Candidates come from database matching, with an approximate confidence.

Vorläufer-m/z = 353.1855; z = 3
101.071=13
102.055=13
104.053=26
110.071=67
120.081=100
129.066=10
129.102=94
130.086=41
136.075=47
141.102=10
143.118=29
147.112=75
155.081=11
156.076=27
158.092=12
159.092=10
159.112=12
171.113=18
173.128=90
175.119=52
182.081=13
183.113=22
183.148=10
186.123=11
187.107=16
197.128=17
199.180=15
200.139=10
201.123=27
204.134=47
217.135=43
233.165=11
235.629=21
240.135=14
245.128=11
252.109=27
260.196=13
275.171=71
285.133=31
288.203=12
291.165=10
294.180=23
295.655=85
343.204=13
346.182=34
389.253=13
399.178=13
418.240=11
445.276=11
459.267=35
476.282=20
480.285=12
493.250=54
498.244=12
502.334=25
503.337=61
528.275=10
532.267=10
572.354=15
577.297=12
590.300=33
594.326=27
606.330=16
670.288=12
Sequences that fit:
1) FHGGVDGLAGK (confidence 0.99)
PTMs: none | Molecular formula: C47H72N14O14 | Mass error: -0.5 ppm | Share of listed intensity explained: 36% | Residues whose order the peaks leave open: F1-H2
Interpreted peaks:
Imm-H 110.07
Imm-F 120.08
y1-H2O 129.10
y1-NH3 130.09
y1 147.11
y2-H2O 186.12
y2-NH3 187.11
y2 204.13
internal HGG 252.11
y3 275.17
b2 285.13
b4 399.18
y5 445.28
b5 498.24
b7 670.29

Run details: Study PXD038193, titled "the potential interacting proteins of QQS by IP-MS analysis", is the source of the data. Organism: Arabidopsis thaliana. Conditions of this sample: material: anthers; time: flower stage 12-15; genotype: QQS overexpression (35S:QQS-Flag); extract: anti-FLAG immunoprecipitation. The peptides result from digestion with trypsin. The fragmentation method was HCD, and the measurements were made on LTQ.